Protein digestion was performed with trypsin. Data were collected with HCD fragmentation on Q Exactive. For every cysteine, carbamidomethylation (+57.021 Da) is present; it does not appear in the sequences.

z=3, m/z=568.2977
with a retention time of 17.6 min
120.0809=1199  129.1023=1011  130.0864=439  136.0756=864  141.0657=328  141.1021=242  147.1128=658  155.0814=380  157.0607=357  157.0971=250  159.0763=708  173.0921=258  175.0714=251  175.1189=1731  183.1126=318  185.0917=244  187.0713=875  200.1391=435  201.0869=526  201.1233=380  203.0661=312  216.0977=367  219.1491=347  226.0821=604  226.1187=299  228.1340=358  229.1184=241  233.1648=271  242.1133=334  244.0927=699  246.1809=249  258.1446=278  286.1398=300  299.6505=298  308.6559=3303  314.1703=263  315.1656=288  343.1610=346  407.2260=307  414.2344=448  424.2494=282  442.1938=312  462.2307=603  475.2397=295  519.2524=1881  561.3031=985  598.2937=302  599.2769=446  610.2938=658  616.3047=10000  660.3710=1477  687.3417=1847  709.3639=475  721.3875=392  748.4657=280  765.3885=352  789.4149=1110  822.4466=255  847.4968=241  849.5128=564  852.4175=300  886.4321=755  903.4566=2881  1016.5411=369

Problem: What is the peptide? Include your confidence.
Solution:
  KADVFVENIAPGSAER	99%

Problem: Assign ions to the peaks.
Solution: imm F 120.0809, SA-18 internal 141.0657, PG internal 155.0814, SA internal 159.0763, AE-28 internal 173.0921, y1 175.1189, b2-17 183.1126, AD internal 187.0713, b2 200.1391, AE internal 201.0869, VE-28 internal 201.1233, GSA internal 216.0977, EN-18 internal 226.0821, APG internal 226.1187, NI internal 228.1340, VE internal 229.1184, PGS internal 242.1133, EN internal 244.0927, ADV internal 286.1398, y6-18^2+ 299.6505, y6^2+ 308.6559, b3 315.1656, VEN internal 343.1610, b4 414.2344, PGSAE internal 442.1938, y4 462.2307, y5 519.2524, b5 561.3031, y6-18 598.2937, y6-17 599.2769, y6 616.3047, b6 660.3710, y7 687.3417, b7 789.4149, b8-17 886.4321, b8 903.4566, b9 1016.5411